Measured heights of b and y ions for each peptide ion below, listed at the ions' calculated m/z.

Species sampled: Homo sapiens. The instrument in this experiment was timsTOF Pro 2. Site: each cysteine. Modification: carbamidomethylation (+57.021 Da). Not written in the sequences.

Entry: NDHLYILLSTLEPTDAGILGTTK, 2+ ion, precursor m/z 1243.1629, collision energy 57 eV
367.136 -- 686 "b3",
406.230 -- 399 "y4",
480.220 -- 511 "b4",
519.314 -- 455 "y5",
643.283 -- 433 "b5",
689.419 -- 888 "y7",
756.367 -- 292 "b6",
760.456 -- 730 "y8",
869.452 -- 343 "b7",
982.536 -- 343 "b8",
1073.584 -- 1000 "y11",
1170.615 -- 399 "b10",
1202.626 -- 303 "y12",
1283.699 -- 287 "b11",
1412.742 -- 332 "b12",
1416.758 -- 287 "y14",
1503.790 -- 405 "y15"

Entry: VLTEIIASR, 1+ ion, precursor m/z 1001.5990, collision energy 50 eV
314.207 -- 1000 "b3",
443.250 -- 302 "b4",
556.334 -- 691 "b5",
559.356 -- 610 "y5",
669.418 -- 669 "b6",
789.446 -- 360 "y7",
902.531 -- 463 "y8"

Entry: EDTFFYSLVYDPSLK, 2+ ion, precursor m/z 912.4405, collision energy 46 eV
346.124 -- 508 "b3",
444.282 -- 600 "y4",
559.309 -- 1000 "y5",
640.261 -- 608 "b5",
722.372 -- 954 "y6",
890.357 -- 677 "b7",
934.524 -- 338 "y8",
1021.556 -- 423 "y9",
1184.620 -- 900 "y10",
1478.757 -- 485 "y12"

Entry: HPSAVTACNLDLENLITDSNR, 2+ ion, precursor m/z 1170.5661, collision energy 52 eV
492.257 -- 749 "b5",
592.269 -- 433 "y5",
593.304 -- 1000 "b6",
664.341 -- 550 "b7",
705.353 -- 351 "y6",
824.372 -- 386 "b8",
932.480 -- 339 "y8",
938.415 -- 591 "b9",
1174.606 -- 374 "y10",
1279.610 -- 351 "b12",
1289.633 -- 199 "y11",
1402.717 -- 257 "y12",
1516.760 -- 251 "y13",
1635.780 -- 181 "b15"

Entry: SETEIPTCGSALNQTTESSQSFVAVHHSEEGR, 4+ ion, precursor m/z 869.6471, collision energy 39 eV
447.172 -- 696 "b4",
560.256 -- 1000 "b5",
577.258 -- 400 "y5",
785.374 -- 792 "y14++",
851.375 -- 519 "y7",
893.411 -- 733 "y16++",
943.935 -- 667 "y17++",
994.459 -- 607 "y18++",
1021.481 -- 370 "y9",
1115.510 -- 689 "y20++",
1133.478 -- 511 "b11",
1207.570 -- 311 "y22++",
1279.597 -- 637 "y24++"

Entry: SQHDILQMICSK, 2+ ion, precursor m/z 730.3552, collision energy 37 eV
353.157 -- 869 "b3",
394.175 -- 357 "y3",
468.184 -- 810 "b4",
507.260 -- 1000 "y4",
581.268 -- 482 "b5",
638.300 -- 548 "y5",
694.352 -- 571 "b6",
766.359 -- 351 "y6",
822.410 -- 804 "b7",
879.443 -- 327 "y7",
953.451 -- 393 "b8",
992.527 -- 286 "y8",
1066.535 -- 381 "b9",
1107.554 -- 381 "y9"